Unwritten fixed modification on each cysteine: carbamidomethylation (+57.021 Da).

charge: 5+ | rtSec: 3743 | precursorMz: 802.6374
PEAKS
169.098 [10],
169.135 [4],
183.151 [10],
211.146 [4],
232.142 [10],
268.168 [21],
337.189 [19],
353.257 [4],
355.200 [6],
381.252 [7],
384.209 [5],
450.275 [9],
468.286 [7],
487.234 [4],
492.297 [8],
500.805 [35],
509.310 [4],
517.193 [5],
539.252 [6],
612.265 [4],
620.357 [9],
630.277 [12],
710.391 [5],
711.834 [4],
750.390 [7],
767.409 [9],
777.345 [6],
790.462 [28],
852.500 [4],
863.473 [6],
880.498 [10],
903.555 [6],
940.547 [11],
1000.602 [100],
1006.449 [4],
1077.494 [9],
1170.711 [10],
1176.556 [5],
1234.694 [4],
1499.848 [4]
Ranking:
- SAQDDIFTQAVNMAGLPAVSIPVALSNQGLPIGLQFIGR (0.90)
PTMs: none
Elemental formula: C179H290N48O54S
Backbone bonds with an ion: 15 of 38
Source protein: Glutamyl-tRNA(Gln) amidotransferase subunit A, mitochondrial (QRSL1, Q9H0R6)
Organism: Homo sapiens
Fragment assignments: 169.098 is internal PA, 183.151 is internal LP-CO, 211.146 is internal LP, 232.142 is y2, 268.168 is internal GLP, 355.200 is internal PAVS, 381.252 is internal LPAV, 468.286 is internal PAVSI, 492.297 is y4, 500.805 is y9^2+, 509.310 is internal PIGLQ, 517.193 is b5, 612.265 is b6-H2O, 620.357 is y5, 630.277 is b6, 777.345 is b7, 790.462 is y7, 903.555 is y8, 940.547 is y18^2+, 1000.602 is y9, 1006.449 is b9, 1077.494 is b10, 1170.711 is y11, 1176.556 is b11, 1499.848 is y14

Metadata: Source species: Homo sapiens. Digestion enzyme: trypsin. Fragmentation method: HCD.